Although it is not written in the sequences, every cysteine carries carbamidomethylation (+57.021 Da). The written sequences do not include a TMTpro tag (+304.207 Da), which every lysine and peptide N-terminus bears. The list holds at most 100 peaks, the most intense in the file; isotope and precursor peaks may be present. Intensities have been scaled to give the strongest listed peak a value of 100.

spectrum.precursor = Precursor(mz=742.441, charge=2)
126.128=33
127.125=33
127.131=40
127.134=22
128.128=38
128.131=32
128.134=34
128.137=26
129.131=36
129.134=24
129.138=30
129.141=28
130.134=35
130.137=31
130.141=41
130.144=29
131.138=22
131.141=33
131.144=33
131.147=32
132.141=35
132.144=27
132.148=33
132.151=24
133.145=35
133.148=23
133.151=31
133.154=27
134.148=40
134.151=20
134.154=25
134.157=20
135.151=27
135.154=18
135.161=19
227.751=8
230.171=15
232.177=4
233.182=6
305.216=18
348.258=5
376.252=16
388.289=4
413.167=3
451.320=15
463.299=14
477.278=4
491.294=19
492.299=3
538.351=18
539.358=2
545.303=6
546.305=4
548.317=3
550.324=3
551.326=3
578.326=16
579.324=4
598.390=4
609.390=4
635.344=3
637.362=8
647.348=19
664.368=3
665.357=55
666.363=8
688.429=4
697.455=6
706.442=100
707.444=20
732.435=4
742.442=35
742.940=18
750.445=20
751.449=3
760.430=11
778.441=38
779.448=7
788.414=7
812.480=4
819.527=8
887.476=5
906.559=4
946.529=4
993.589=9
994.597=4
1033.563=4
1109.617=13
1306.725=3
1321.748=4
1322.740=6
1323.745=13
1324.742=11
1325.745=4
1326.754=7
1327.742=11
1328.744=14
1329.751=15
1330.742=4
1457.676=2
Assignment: WSSIPASK
Confidence in the match: confident, 99%
Elemental formula: C56[13C]14H112N12[15N]4O18 | Monoisotopic mass: 1482.8692 Da | Protein match: Rab-like protein 6 (RABL6, Q3YEC7) | Location: 498-505
Labelled peaks: 126.128 tag reporter, 127.125 tag reporter, 127.131 tag reporter, 127.134 tag reporter, 128.128 tag reporter, 128.131 tag reporter, 128.134 tag reporter, 128.137 tag reporter, 129.131 tag reporter, 129.134 tag reporter, 129.138 tag reporter, 129.141 tag reporter, 130.134 tag reporter, 130.137 tag reporter, 130.141 tag reporter, 130.144 tag reporter, 131.138 tag reporter, 131.141 tag reporter, 131.144 tag reporter, 131.147 tag reporter, 132.141 tag reporter, 132.144 tag reporter, 132.148 tag reporter, 132.151 tag reporter, 133.145 tag reporter, 133.148 tag reporter, 133.151 tag reporter, 133.154 tag reporter, 134.148 tag reporter, 134.151 tag reporter, 134.154 tag reporter, 134.157 tag reporter, 135.151 tag reporter, 135.154 tag reporter, 135.161 tag reporter, 305.216 cleaved tag, 451.320 y(1), 463.299 a(1), 491.294 b(1), 492.299 b(1) M+1, 538.351 y(2), 539.358 y(2) M+1, 578.326 b(2), 579.324 b(2) M+1, 609.390 y(3), 637.362 a(3), 647.348 b(3)-H2O, 665.357 b(3), 666.363 b(3) M+1, 688.429 y(4)-H2O, 706.442 y(4), 707.444 y(4) M+1, 742.442 prec²⁺, 742.940 prec²⁺ M+1, 750.445 a(4), 751.449 a(4) M+1, 760.430 b(4)-H2O, 778.441 b(4), 779.448 b(4) M+1, 819.527 y(5), 906.559 y(6), 946.529 b(6), 993.589 y(7), 994.597 y(7) M+1, 1033.563 b(7)

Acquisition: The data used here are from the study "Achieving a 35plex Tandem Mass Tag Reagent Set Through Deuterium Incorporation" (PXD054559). Organism: Homo sapiens. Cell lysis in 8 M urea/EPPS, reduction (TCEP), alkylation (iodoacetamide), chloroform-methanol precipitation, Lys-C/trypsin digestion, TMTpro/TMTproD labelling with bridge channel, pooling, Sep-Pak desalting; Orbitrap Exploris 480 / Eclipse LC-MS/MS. Sample conditions: material: cells. Digestion: trypsin. Fragmented by HCD.